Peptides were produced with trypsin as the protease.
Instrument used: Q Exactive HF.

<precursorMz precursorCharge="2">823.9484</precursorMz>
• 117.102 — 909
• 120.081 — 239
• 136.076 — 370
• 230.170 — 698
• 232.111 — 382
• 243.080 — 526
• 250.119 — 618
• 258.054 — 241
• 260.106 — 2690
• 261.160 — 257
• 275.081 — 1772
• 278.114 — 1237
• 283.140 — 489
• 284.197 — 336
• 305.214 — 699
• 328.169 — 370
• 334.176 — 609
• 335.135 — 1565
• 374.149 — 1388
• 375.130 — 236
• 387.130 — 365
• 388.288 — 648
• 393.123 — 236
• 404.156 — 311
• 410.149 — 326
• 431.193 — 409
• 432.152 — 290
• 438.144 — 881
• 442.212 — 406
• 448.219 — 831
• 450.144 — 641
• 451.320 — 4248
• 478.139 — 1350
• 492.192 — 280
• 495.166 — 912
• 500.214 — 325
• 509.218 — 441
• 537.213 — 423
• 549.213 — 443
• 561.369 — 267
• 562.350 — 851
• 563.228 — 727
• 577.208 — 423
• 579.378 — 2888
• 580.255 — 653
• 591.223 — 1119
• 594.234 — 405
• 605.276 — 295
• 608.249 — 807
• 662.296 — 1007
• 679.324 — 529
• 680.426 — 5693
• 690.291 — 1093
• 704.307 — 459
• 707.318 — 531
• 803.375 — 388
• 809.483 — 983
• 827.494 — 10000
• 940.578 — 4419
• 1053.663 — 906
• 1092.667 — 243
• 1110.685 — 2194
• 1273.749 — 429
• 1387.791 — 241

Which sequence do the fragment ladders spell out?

In neutral form, the 2+ precursor at m/z 823.9484 has a mass of 1645.882 Da.

y series, C-terminal residue first, counted from water plus a proton (19.018):
y1 451.320: +432.302 = K(+304.21)
y2 579.378: +128.058 = Q
y3 680.426: +101.048 = T
y4 827.494: +147.068 = F
y5 940.578: +113.084 = L/I
y6 1053.663: +113.085 = L/I
y7 1110.685: +57.022 = G
y8 1273.749: +163.064 = Y
y9 1387.791: +114.042 = N
MH+ - last y ion: 259.10 = tentatively C(+57.02) + V, or M + Q, order unknown

b ladder as read from the N-terminus, with a proton (1.007) as the base:
b2 260.106: +259.099 = tentatively C(+57.02) + V, or M + Q, order unknown
b3 374.149: +114.043 = N
b4 537.213: +163.064 = Y
b5 594.234: +57.021 = G
b6 707.318: +113.084 = L/I

So far the sequence reads [259.099]NYGLLFTQK(tmtpro), with masses in place of the unread parts. L stands for leucine or isoleucine, which have the same mass.

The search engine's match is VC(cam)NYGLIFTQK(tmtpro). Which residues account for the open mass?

Gap 259.099 -> VC(cam) (259.099)
Its calculated mass is 1645.882 Da, and the precursor gives 1645.882.

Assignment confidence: almost certain
Peaks accounted for: 120.081 -> immonium F | 136.076 -> immonium Y | 232.111 -> a2 | 250.119 -> NY-CO internal | 260.106 -> b2 | 261.160 -> IF internal | 275.081 -> C(cam)N internal | 278.114 -> NY internal | 284.197 -> GLI internal | 305.214 -> cleaved tag | 334.176 -> YGL internal | 335.135 -> NYG internal | 374.149 -> b3 | 438.144 -> C(cam)NY internal | 448.219 -> NYGL internal | 451.320 -> y1 | 495.166 -> C(cam)NYG internal | 509.218 -> a4 | 537.213 -> b4 | 561.369 -> y2-H2O | 562.350 -> y2-NH3 | 577.208 -> b5-NH3 | 579.378 -> y2 | 594.234 -> b5 | 679.324 -> a6 | 680.426 -> y3 | 690.291 -> b6-NH3 | 707.318 -> b6 | 803.375 -> b7-NH3 | 809.483 -> y4-H2O | 827.494 -> y4 | 940.578 -> y5 | 1053.663 -> y6 | 1092.667 -> y7-H2O | 1110.685 -> y7 | 1273.749 -> y8 | 1387.791 -> y9